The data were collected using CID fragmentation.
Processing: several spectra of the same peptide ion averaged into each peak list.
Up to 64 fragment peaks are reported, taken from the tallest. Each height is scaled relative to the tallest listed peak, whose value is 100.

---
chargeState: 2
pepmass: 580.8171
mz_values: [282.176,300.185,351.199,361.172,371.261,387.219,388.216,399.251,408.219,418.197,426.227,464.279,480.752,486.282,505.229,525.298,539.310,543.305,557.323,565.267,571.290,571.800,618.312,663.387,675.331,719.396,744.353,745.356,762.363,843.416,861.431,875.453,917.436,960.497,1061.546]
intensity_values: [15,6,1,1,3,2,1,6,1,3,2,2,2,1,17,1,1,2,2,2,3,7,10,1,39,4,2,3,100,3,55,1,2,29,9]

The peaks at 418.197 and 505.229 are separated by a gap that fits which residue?
The distance between the peaks is 87.032, which fits the residue mass of serine (S), 87.032.

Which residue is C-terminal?
Arginine, i.e. R.

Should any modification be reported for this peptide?
Modifications to report: none.

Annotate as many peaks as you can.
m/z 282.176: b3-H2O
m/z 300.185: b3
m/z 371.261: a4
m/z 387.219: internal TVVS
m/z 399.251: b4
m/z 418.197: y4
m/z 480.752: y10²⁺
m/z 486.282: b5
m/z 505.229: y5
m/z 525.298: b6-H2O
m/z 543.305: b6
m/z 571.800: prec-H2O²⁺
m/z 618.312: y6
m/z 675.331: y7
m/z 744.353: y8-H2O
m/z 762.363: y8
m/z 843.416: y9-H2O
m/z 861.431: y9
m/z 960.497: y10
m/z 1061.546: y11

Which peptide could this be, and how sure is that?
- VTVVSGLSGADR | 99%